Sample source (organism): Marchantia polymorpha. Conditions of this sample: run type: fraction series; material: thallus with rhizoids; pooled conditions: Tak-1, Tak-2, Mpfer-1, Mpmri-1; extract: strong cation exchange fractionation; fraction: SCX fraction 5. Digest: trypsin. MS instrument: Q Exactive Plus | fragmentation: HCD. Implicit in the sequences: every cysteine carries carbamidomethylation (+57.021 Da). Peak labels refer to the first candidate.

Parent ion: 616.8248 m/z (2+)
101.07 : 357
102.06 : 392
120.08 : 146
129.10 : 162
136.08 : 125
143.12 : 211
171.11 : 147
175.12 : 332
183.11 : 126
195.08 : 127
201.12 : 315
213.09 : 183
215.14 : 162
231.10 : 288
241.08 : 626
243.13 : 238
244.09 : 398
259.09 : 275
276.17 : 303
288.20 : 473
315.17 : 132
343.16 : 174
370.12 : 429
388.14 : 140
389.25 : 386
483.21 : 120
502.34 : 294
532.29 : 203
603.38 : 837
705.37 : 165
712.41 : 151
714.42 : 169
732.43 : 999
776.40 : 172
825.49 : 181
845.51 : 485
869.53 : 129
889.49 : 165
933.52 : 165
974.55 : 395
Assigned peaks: [(102.06, "a1"), (175.12, "y1"), (215.14, "int(TL)"), (231.10, "a2"), (241.08, "b2-H2O"), (243.13, "int(EL)"), (259.09, "b2"), (276.17, "y2"), (370.12, "b3-H2O"), (388.14, "b3"), (389.25, "y3"), (483.21, "b4-H2O"), (502.34, "y4"), (603.38, "y5"), (714.42, "y6-H2O"), (732.43, "y6"), (845.51, "y7"), (974.55, "y8")]
Candidates, best first:
1. EEELETLITR (prob. 99%)
Mods: none; Elemental formula: C52H89N13O21; Explained intensity: 61%; Precursor neutral mass: 1231.635 Da; Order not fixed by the main ion series: none